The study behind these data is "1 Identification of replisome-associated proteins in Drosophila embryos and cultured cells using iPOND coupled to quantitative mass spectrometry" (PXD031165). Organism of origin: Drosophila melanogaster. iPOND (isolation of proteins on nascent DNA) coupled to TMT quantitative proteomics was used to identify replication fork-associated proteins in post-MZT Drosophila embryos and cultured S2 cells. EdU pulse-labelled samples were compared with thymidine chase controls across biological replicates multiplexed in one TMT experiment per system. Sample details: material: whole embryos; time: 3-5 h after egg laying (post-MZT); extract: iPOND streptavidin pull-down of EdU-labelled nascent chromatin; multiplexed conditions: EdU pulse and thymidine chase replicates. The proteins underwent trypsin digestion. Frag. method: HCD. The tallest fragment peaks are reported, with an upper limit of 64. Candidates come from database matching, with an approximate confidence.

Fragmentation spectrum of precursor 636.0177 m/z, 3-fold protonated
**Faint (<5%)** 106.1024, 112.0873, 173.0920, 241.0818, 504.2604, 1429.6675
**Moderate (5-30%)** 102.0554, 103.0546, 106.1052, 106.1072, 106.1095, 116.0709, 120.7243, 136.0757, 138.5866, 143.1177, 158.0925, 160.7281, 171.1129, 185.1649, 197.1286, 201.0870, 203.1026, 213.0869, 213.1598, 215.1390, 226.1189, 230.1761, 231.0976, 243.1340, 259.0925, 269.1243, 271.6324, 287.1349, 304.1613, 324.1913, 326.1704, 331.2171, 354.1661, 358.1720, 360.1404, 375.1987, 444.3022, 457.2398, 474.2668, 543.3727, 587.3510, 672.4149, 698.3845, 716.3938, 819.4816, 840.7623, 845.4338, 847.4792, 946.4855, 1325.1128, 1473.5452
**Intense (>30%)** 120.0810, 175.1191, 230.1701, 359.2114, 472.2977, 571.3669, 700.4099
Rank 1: (+229.16)-ELVEFLTEEIVAER (confidence 0.99)
Modifications: a TMT 6/10/11-plex tag on the N-terminus; Molecular formula: C83[13C]4H141N18[15N]O28; Mass error: +0.8 ppm; Matched intensity: 84%; Bonds covered: 13 of 13; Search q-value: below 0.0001; Residues the ladder does not order: none
Peak labels: 102.0554 -> immonium E; 112.0873 -> immonium R-NH3; 120.0810 -> immonium F; 143.1177 -> VA-CO internal; 158.0925 -> y1-NH3; 171.1129 -> VA internal; 173.0920 -> AE-CO internal; 175.1191 -> y1; 185.1649 -> LV-CO internal; 197.1286 -> LT-H2O internal; 201.0870 -> AE internal; 203.1026 -> TE-CO internal; 213.0869 -> TE-H2O internal; 213.1598 -> LV internal; 215.1390 -> LT internal; 230.1701 -> tag ion; 231.0976 -> TE internal; 241.0818 -> EE-H2O internal; 243.1340 -> EI internal; 259.0925 -> EE internal; 287.1349 -> y2-NH3; 304.1613 -> y2; 331.2171 -> a1; 358.1720 -> y3-NH3; 359.2114 -> b1; 360.1404 -> TEE internal; 375.1987 -> y3; 444.3022 -> a2; 457.2398 -> y4-NH3; 472.2977 -> b2; 474.2668 -> y4; 543.3727 -> a3; 571.3669 -> b3; 587.3510 -> y5; 672.4149 -> a4; 698.3845 -> y6-H2O; 700.4099 -> b4; 716.3938 -> y6; 819.4816 -> a5; 845.4338 -> y7; 847.4792 -> b5; 946.4855 -> y8